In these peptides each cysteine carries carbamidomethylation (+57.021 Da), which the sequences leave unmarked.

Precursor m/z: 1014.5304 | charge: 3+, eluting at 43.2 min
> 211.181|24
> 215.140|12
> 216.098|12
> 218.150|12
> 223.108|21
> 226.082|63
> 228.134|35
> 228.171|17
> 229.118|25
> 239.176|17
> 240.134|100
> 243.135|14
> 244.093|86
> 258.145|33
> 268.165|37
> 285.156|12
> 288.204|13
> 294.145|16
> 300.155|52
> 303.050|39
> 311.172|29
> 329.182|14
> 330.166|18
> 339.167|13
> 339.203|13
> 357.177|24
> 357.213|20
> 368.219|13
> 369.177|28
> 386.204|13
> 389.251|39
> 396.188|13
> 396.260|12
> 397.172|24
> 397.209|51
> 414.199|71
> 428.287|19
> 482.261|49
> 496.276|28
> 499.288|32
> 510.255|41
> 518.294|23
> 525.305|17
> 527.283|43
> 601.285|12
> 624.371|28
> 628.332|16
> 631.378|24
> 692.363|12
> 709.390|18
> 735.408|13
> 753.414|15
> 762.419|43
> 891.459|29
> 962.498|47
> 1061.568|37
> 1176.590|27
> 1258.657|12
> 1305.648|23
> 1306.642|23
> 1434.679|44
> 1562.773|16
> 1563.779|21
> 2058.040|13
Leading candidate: GLENITVEKPAVEVKEEDVAEMLETLR
Confidence: 99%
Mods: none; Bonds covered: 17 of 26; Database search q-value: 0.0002; Protein match: Trigger factor (tig, A0A191W2Z4); Residues: 119-145; Observed mass: 3040.569 Da
Peak identities: 288.204 = y2 | 389.251 = y3 | 518.294 = y4 | 631.378 = y5 | 762.419 = y6 | 891.459 = y7 | 962.498 = y8 | 1061.568 = y9 | 1176.590 = y10 | 1305.648 = y11 | 1434.679 = y12 | 1562.773 = y13 | 2058.040 = y18 | 300.155 = b3 | 414.199 = b4 | 527.283 = b5 | 628.332 = b6 | 396.188 = b4-H2O | 397.172 = b4-NH3 | 510.255 = b5-NH3 | 709.390 = b7-H2O | 386.204 = a4 | 499.288 = a5 | 268.165 = internal PAV | 311.172 = internal NIT-H2O | 329.182 = internal NIT | 330.166 = internal TVE | 339.167 = internal LEN-H2O | 339.203 = internal VEK-H2O | 357.177 = internal LEN | 357.213 = internal VEK | 396.260 = internal KPAV | 397.209 = internal PAVE | 496.276 = internal PAVEV | 624.371 = internal PAVEVK | 1306.642 = y11 13C | 1563.779 = y13 13C

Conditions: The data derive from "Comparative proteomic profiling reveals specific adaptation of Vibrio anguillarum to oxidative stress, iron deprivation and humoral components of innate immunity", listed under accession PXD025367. The sample was taken from Vibrio anguillarum. Enzyme used for proteolysis: trypsin. How were the spectra acquired? On Q Exactive, using HCD.